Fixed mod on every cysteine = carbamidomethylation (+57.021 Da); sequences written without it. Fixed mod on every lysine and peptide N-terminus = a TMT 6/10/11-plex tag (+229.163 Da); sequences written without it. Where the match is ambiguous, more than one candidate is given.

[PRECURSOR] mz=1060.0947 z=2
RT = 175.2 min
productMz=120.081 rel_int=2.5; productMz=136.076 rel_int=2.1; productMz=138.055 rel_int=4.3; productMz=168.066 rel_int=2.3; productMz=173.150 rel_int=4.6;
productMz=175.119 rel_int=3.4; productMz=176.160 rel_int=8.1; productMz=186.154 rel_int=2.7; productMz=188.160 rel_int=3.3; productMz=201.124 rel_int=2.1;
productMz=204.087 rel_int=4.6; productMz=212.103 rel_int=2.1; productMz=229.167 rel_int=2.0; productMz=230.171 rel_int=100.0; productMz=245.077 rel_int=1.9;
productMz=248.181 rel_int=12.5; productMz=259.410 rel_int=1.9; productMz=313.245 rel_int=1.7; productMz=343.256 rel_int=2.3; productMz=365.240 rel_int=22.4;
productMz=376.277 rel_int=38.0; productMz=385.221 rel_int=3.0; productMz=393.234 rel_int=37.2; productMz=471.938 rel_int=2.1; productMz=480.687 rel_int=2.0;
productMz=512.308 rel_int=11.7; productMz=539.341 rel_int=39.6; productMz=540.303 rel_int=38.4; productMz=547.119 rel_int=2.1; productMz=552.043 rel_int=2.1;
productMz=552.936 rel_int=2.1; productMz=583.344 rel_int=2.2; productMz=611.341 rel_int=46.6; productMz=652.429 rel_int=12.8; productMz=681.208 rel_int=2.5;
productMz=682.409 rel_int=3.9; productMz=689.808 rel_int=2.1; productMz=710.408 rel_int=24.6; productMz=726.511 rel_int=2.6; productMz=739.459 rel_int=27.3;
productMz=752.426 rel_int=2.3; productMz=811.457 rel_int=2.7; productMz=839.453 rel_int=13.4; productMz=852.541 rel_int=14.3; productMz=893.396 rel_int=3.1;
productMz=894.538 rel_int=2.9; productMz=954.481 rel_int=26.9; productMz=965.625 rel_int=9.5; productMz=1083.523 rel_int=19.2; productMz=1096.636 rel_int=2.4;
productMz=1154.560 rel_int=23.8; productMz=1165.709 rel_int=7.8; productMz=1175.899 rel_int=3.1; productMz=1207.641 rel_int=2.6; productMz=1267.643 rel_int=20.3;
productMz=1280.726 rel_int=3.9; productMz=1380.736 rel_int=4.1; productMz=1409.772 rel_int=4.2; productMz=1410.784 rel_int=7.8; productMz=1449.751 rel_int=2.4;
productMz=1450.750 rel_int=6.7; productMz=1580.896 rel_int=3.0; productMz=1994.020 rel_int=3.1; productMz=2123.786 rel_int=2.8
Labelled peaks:
230.171  tag ion
611.341  b3
539.341  y2
540.303  b2
376.277  y1
393.234  b1
739.459  y4
954.481  b6
710.408  b4
1154.560  b8
365.240  a1
1267.643  b9
1083.523  b7
852.541  y5
839.453  b5
652.429  y3
512.308  a2
965.625  y6
1165.709  y8
1409.772  y10
1380.736  b10
1280.726  y9
811.457  a5
120.081  immonium F
1449.751  b11-H2O
201.124  internal LS
136.076  immonium Y
245.077  internal ED
Peptide: YFAVEDEALLSIYK (prob. 99%)
Modified residues: only the fixed ones | Calculated monoisotopic mass: 2118.1655 Da | Bonds covered: 13 of 13 | Protein's organism: Homo sapiens | Specificity: one end was not made by the enzyme | Stretches of unproven order: none

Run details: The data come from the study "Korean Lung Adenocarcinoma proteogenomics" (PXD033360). The specimen is from Homo sapiens. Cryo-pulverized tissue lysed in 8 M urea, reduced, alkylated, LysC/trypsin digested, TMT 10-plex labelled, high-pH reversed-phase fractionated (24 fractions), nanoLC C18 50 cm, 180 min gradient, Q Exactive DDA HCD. Digested with trypsin. For these measurements the instrument was Q Exactive and fragmentation was done by HCD.